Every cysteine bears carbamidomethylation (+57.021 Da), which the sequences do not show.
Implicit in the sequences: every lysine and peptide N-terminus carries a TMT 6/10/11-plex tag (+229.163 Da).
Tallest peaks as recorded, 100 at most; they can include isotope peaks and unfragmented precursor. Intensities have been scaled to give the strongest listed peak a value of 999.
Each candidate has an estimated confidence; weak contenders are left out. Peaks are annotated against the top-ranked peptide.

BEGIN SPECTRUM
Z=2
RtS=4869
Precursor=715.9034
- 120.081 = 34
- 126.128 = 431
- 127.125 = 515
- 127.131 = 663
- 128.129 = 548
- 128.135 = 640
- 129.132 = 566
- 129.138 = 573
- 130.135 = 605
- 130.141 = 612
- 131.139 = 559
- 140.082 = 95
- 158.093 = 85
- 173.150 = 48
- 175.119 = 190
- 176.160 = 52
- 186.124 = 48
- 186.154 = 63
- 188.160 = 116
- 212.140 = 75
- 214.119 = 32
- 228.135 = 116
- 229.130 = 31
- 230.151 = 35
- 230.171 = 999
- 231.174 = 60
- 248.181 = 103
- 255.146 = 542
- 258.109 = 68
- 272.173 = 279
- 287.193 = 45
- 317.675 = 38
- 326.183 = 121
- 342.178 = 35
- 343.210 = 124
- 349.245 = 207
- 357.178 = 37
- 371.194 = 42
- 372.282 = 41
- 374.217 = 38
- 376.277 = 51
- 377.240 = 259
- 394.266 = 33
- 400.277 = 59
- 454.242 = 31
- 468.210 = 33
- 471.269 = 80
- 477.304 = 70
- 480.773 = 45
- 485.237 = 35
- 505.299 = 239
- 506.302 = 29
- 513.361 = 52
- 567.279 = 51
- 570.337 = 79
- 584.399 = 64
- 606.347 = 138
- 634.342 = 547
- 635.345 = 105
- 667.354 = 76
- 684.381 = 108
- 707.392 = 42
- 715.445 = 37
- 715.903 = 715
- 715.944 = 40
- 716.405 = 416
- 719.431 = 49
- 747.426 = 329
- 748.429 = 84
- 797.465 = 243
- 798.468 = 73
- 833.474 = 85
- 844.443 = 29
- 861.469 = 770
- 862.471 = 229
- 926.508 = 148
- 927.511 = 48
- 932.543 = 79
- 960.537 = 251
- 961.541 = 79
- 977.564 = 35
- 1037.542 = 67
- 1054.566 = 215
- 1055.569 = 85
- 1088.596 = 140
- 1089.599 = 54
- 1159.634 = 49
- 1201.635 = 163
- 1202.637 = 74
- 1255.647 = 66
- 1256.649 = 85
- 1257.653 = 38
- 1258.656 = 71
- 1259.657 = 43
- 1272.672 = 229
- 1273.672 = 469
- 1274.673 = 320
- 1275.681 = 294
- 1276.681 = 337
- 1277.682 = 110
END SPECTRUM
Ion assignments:
175.119	y1
272.173	y2
343.210	y3
471.269	y4
570.337	y5
684.381	y6
797.465	y7
926.508	y8
1054.566	y9
377.240	b1
505.299	b2
634.342	b3
747.426	b4
861.469	b5
960.537	b6
1088.596	b7
1159.634	b8
158.093	y1-NH3
255.146	y2-NH3
326.183	y3-NH3
454.242	y4-NH3
667.354	y6-NH3
1037.542	y9-NH3
844.443	b5-NH3
349.245	a1
477.304	a2
606.347	a3
719.431	a4
833.474	a5
932.543	a6
707.392	precursor-NH3^2
715.903	precursor^2
186.124	internal NV-CO
214.119	internal NV
228.135	internal LN
258.109	internal QE
342.178	internal NVQ
357.178	internal ELN
371.194	internal QEL
485.237	internal QELN
120.081	immonium F
230.171	cleaved tag
126.128	tag reporter
127.125	tag reporter
127.131	tag reporter
128.129	tag reporter
128.135	tag reporter
129.132	tag reporter
129.138	tag reporter
130.135	tag reporter
130.141	tag reporter
131.139	tag reporter
231.174	cleaved tag isotope
506.302	b2 isotope
635.345	b3 isotope
716.405	precursor^2 isotope
748.429	b4 isotope
798.468	y7 isotope
862.471	b5 isotope
927.511	y8 isotope
961.541	b6 isotope
1055.569	y9 isotope
1089.599	b7 isotope
ID: FQELNVQAPR
Probability: 99%
Modifications: only the fixed ones
Chemical formula: C61[13C]4H104N17[15N]O18
Monoisotopic mass: 1429.7881 Da
Mass error: +2.9 ppm
Cleavages seen: 9 of 9
Protein match: Leucine-rich glioma-inactivated protein 1 (Lgi1, Q9JIA1)
Organism: Mus musculus
Observed mass: 1429.792 Da
Residues the ladder does not order: none

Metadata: The sample was prepared from Mus musculus. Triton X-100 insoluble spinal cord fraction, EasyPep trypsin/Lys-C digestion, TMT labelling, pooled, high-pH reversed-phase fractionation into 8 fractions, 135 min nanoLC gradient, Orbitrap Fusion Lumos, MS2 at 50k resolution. Recorded for this sample: material: spinal cord, Triton X-100 insoluble fraction; extract: 0.5% Triton X-100 insoluble fraction. Peptides were generated by digestion with trypsin. The measurements were made on Orbitrap Fusion Lumos.